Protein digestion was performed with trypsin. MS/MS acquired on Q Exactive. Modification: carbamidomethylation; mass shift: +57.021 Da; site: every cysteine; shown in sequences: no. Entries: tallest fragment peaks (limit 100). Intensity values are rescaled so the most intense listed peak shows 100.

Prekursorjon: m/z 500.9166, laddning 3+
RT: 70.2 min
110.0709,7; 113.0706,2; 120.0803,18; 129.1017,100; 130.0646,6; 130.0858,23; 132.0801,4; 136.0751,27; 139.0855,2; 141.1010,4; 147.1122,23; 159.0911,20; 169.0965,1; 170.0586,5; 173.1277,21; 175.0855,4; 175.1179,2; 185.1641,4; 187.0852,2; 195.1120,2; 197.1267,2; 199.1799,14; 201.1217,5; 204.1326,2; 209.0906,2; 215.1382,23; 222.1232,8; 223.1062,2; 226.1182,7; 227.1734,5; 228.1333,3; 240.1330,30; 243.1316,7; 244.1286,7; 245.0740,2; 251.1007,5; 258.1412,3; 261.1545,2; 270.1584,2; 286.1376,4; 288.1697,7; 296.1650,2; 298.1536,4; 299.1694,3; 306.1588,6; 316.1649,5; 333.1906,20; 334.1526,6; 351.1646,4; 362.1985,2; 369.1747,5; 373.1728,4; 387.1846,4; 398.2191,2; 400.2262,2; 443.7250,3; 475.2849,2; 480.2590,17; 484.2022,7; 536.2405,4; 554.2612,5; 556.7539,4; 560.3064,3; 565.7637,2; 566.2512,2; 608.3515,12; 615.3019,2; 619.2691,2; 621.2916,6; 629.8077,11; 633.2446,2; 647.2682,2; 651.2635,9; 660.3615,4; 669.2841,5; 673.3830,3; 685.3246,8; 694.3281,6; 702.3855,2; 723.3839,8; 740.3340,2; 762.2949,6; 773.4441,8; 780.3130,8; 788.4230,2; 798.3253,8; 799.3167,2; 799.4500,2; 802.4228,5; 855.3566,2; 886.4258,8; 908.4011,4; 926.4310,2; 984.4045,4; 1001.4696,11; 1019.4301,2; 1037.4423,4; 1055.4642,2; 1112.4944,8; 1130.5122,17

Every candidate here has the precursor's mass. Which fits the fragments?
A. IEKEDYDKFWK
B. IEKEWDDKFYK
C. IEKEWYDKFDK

Pick A, IEKEDYDKFWK.

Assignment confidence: 0.99
Peak labels:
147.1122,y1+
333.1906,y2+
480.2590,y3+
608.3515,y4+
723.3839,y5+
443.7250,y6++
1001.4696,y7+
1130.5122,y8+
565.7637,y8++
629.8077,y9++
694.3281,y10++
243.1316,b2+
615.3019,b5+
129.1017,y1-H2O+
130.0858,y1-NH3+
316.1649,y2-NH3+
296.1650,y4-NH3++
1112.4944,y8-H2O+
556.7539,y8-H2O++
621.2916,y9-NH3++
685.3246,y10-H2O++
215.1382,a2+
369.1747,int EKE-H2O
373.1728,int KED
387.1846,int EKE
554.2612,int YDKF
120.0803,F immonium
136.0751,Y immonium
159.0911,W immonium